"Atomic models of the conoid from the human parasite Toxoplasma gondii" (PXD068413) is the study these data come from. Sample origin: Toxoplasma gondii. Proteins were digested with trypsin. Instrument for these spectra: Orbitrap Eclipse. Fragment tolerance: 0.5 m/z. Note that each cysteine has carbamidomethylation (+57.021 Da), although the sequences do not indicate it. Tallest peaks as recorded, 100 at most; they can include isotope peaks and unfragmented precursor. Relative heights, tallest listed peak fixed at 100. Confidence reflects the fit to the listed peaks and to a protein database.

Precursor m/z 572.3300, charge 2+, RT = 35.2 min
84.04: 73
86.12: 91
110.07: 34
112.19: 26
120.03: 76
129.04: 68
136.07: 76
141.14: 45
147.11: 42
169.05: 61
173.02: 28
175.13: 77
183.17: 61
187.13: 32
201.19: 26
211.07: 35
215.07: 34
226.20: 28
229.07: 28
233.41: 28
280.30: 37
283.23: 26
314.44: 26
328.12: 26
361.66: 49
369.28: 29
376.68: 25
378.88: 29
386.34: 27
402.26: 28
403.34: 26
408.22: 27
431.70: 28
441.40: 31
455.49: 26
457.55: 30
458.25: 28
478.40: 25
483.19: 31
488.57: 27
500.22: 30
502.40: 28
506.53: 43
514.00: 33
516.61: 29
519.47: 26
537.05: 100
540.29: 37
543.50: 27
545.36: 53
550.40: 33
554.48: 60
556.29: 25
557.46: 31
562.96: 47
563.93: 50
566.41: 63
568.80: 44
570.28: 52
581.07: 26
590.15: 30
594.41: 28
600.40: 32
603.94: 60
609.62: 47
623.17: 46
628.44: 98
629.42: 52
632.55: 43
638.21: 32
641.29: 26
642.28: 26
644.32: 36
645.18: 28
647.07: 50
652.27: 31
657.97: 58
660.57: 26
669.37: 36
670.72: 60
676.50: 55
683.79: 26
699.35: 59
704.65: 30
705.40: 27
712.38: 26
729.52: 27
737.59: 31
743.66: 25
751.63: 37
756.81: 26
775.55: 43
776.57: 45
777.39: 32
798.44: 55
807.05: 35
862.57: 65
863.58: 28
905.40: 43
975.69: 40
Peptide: APLSFPEKVR 99%
Modified residues: none; Calculated monoisotopic mass: 1142.6448 Da; Mass error: +0.6 ppm; Explained intensity: 22%; Bond coverage: 7 of 9; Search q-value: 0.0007; Measured neutral mass: 1142.645 Da
Peaks accounted for: 175.13 is y(1) | 402.26 is y(3) | 628.44 is y(5) | 775.55 is y(6) | 862.57 is y(7) | 975.69 is y(8) | 488.57 is y(8)++ | 537.05 is y(9)++ | 169.05 is b(2) | 369.28 is b(4) | 141.14 is a(2) | 86.12 is imm L/I | 120.03 is imm F | 629.42 is y(5) 13C | 863.58 is y(7) 13C